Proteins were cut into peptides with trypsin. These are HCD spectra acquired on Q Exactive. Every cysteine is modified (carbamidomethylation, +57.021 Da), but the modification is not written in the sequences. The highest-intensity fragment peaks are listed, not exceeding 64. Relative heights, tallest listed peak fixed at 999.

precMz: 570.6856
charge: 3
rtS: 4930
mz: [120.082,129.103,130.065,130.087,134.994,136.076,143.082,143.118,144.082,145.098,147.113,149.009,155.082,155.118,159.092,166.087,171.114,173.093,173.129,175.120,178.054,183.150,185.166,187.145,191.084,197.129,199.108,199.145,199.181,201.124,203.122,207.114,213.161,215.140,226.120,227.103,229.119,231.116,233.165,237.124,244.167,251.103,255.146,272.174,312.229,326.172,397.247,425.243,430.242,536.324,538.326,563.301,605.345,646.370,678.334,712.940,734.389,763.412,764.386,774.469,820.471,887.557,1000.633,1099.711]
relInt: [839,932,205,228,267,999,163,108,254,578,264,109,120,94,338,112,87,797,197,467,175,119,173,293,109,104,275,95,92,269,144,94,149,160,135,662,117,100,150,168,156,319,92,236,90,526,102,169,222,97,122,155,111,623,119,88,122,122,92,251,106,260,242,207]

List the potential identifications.
TALPEVVLIKPQVFR 99%

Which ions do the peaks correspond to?
y1 = 175.120, y5 = 646.370, y6 = 774.469, y7 = 887.557, y8 = 1000.633, y9 = 1099.711, y12 2+ = 712.940, b2 = 173.093, b2-H2O = 155.082, a2 = 145.098, internal VVL = 312.229, internal PEV = 326.172, internal PEVV = 425.243, internal PEVVL = 538.326, imm(F) = 120.082

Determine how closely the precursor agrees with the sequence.
With a calculated m/z of 570.6819, the error comes to +6.4 ppm.